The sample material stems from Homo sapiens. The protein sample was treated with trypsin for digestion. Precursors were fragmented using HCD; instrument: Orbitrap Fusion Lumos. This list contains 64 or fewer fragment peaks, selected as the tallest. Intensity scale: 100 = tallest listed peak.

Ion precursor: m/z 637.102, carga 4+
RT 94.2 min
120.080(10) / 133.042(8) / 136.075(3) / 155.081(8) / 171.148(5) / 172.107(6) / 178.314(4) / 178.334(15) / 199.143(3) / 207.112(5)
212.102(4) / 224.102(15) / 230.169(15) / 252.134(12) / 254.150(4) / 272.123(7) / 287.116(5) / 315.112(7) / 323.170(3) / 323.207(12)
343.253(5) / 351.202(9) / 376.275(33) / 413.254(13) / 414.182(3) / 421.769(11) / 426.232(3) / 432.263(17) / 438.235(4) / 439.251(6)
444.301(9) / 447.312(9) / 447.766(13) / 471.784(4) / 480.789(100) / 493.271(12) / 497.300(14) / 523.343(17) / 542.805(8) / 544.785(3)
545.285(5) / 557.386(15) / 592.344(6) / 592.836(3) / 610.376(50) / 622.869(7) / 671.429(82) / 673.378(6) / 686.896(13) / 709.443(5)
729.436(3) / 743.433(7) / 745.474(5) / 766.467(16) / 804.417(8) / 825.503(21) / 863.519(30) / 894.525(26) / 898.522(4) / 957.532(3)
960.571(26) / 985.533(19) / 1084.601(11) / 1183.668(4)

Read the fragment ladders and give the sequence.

The precursor appears at m/z 637.102 with charge 4+; its neutral mass is 2544.379 Da.

y series read C-terminus first; origin at water plus a proton (19.018):
y1 376.275: +357.257 = K(+229.16)
y2 523.343: +147.068 = F
y3 610.376: +87.033 = S
y4 709.443: +99.067 = V
y5 766.467: +57.024 = G
y6 863.519: +97.052 = P
y7 960.571: +97.052 = P
Difference between MH+ and the last y ion: 1584.82 = a stretch that the mass alone does not identify

The b series goes from the N-terminus, and its starting value is a proton (1.007):
b1 343.253: +342.246 = L/I with the terminal +229.16
b2 444.301: +101.048 = T
b3 557.386: +113.085 = L/I
b4 671.429: +114.043 = N
b6 825.503: +154.074 = perhaps G + P (order unknown)
b7 985.533: +160.030 = C(+57.02)
b8 1084.601: +99.068 = V
b9 1183.668: +99.067 = V

Across the two ladders, b 1183.668 to the complement of y 960.571: 402.15 = a stretch that the mass alone does not identify

Partial sequence: [TMT6plex]-LTLN<gap 154.074>C[Carbamidomethyl]VV<gap 402.15>PPGVSFK[TMT6plex]. I and L are not distinguished.

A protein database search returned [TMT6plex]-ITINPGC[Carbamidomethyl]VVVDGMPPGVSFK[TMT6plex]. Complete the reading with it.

154.074 = PG (calculated 154.074)
402.15 = VDGM (calculated 402.157)
Its calculated mass is 2544.385 Da, and the precursor gives 2544.379.

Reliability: 99%
Labelled peaks: 376.275 is y1 +K[TMT6plex]; 523.343 is y2 +F; 610.376 is y3 +S; 709.443 is y4 +V; 766.467 is y5 +G; 863.519 is y6 +P; 432.263 is y6++; 960.571 is y7 +P; 480.789 is y7++; 343.253 is b1 +[TMT6plex]-I; 444.301 is b2 +T; 557.386 is b3 +I; 671.429 is b4 +N; 825.503 is b6 +PG; 985.533 is b7 +C[Carbamidomethyl]; 1084.601 is b8 +V; 1183.668 is b9 +V; 471.784 is y7-H2O++; 957.532 is a7; 155.081 is int. PG; 171.148 is int. VV-CO; 199.143 is int. VV; 212.102 is int. NP; 252.134 is int. PPG; 254.150 is int. PGV; 272.123 is int. VDG; 315.112 is int. PGC[Carbamidomethyl]; 351.202 is int. PPGV; 414.182 is int. PGC[Carbamidomethyl]V; 426.232 is int. TINP; 438.235 is int. PPGVS; 120.080 is imm. F; 133.042 is imm. C(cam); 230.169 is tag ion